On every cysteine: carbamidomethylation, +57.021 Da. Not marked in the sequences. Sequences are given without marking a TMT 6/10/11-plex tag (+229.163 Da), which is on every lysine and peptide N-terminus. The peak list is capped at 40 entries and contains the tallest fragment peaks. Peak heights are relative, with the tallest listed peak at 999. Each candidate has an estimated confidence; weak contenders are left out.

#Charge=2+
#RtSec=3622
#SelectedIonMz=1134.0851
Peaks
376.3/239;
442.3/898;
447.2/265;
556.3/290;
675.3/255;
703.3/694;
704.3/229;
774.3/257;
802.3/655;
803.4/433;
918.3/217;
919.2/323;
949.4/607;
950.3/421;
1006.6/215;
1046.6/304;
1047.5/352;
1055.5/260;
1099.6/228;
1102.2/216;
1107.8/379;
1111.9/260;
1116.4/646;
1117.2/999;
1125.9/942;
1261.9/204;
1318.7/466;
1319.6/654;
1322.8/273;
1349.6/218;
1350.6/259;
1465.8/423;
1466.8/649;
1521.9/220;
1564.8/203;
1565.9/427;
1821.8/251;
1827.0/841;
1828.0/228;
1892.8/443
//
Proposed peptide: PDNFVFGQSGAGNNWAK [almost certain]
Error: +0.9 ppm | Backbone bonds with an ion: 10 of 16 | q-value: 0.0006 | Neutral mass: 2266.156 Da
Ions assigned: 376.3: y1, 447.2: y2, 918.3: y6, 1046.6: y8, 1318.7: y11, 1465.8: y12, 1564.8: y13, 442.3: b2, 556.3: b3, 703.3: b4, 802.3: b5, 949.4: b6, 1006.6: b7, 1349.6: b11, 675.3: a4, 704.3: b4 13C, 803.4: b5 13C, 950.3: b6 13C

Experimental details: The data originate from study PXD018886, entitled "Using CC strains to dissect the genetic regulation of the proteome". The origin of the sample is Mus musculus. Sample details: material: liver; strain: Collaborative Cross inbred strains (mixed); mixed: 10 Collaborative Cross mice of both sexes plus pooled reference channel. Cleavage enzyme: trypsin. Mass spectrometer: Orbitrap Fusion Lumos. Fragmentation method: CID. MS2 resolution: low (0.5 m/z tolerance).